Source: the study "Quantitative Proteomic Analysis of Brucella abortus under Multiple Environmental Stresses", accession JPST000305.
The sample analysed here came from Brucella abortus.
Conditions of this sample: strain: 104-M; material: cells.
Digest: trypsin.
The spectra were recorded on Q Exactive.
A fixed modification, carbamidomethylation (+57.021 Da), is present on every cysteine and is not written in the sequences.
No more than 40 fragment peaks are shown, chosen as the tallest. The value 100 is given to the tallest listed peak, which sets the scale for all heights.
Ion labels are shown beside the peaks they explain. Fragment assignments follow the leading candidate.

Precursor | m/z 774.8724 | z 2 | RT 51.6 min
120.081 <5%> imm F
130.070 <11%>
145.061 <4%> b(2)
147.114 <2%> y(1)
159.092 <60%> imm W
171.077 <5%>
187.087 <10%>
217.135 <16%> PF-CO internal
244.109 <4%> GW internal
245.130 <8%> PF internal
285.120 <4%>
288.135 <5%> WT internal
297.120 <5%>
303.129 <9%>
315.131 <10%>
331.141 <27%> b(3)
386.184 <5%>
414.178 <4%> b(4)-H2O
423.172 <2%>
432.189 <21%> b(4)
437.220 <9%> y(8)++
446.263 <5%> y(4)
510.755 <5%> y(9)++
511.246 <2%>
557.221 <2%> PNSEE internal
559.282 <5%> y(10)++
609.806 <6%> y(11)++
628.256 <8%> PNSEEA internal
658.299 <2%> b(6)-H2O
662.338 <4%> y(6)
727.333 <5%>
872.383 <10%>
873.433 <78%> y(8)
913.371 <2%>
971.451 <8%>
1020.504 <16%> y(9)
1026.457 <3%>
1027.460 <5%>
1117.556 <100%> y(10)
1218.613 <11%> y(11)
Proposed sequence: SGWTPFPNSEEAVK
Certainty: confident
Mass error: +3.0 ppm
Intensity explained: 81%
Cleavages seen: 8 of 13
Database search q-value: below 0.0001
From protein: AMP nucleosidase (BruAb2_0967, Q576T6)
Residues: 4-17
Protein's organism: Brucella abortus
Observed mass: 1547.730 Da
Residues the ladder does not order: S1-G2, P7-N8, S9-E10, E11-V13